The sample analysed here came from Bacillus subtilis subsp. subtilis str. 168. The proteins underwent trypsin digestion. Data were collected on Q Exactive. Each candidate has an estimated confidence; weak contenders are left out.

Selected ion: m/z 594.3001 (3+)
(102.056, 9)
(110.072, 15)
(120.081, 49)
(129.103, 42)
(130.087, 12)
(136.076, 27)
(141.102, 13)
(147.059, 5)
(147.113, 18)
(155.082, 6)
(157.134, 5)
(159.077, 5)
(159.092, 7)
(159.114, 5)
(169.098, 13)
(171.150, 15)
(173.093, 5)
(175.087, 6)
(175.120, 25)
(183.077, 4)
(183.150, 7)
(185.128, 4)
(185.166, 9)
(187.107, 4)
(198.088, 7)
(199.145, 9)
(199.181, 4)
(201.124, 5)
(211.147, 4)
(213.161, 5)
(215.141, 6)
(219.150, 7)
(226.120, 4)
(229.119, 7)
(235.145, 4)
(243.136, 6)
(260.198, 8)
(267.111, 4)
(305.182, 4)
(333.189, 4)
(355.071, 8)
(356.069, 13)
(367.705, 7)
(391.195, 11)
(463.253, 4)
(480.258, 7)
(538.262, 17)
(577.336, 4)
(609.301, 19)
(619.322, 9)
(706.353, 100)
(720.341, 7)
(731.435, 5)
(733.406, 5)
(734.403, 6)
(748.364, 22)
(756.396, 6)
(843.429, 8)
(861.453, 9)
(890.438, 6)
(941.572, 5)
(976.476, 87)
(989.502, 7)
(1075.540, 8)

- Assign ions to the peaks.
  y1 (175.120), y3 (391.195), y4 (538.262), y5 (609.301), y6 (706.353), b5 (619.322), b6 (748.364), b7 (861.453), b8 (976.476), b9 (1075.540), internal-PA-CO (141.102), internal-PA (169.098), internal-LD-CO (201.124), internal-EL-CO (215.141), internal-LD (229.119), internal-EL (243.136), imm E (102.056), imm F (120.081), imm Y (136.076)

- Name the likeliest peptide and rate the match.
  * ARVYEELDVPAFTDR | 0.99

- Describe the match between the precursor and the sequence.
  Calculation gives m/z 594.3003, hence an error of -0.4 ppm.

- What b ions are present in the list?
  b5, b6, b7, b8 and b9.

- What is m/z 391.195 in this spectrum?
  m/z 391.195: y3, the last 3 residues (TDR), charge 1+.

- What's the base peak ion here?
  m/z 706.353 is labelled y6, which refers to the last 6 residues (PAFTDR), charge 1+.